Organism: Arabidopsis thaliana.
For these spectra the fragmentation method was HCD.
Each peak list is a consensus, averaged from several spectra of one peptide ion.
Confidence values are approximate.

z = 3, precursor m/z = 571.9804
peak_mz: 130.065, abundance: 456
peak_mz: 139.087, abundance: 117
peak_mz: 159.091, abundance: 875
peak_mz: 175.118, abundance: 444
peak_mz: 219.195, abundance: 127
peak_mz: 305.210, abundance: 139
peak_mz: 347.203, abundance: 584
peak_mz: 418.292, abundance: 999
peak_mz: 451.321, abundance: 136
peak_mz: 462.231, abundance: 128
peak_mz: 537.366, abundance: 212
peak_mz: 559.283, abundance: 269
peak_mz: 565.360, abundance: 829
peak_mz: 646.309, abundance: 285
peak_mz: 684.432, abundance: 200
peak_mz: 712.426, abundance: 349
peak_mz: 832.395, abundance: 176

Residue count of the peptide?
It contains 12 residues.

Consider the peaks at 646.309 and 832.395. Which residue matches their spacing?
The gap equals 186.086 and corresponds to tryptophan (W), which has a residue mass of 186.079.

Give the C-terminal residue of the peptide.
R, that is, arginine.

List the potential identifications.
(+304.21)-IFFVAWSPDTAR
Estimated confidence: very high
Other possibilities: none in contention

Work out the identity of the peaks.
418.292: b(1), 159.091: W immonium, 565.360: b(2), 347.203: y(3), 175.118: y(1), 712.426: b(3), 646.309: y(6), 559.283: y(5), 537.366: a(2), 684.432: a(3), 832.395: y(7), 305.210: tag ion, 462.231: y(4)

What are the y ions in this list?
y1, y3, y4, y5, y6 and y7.

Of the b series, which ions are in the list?
b1, b2 and b3.

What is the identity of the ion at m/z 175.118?
The peak at m/z 175.118 is assigned to y(1), which represents the last residue (R), charge 1+.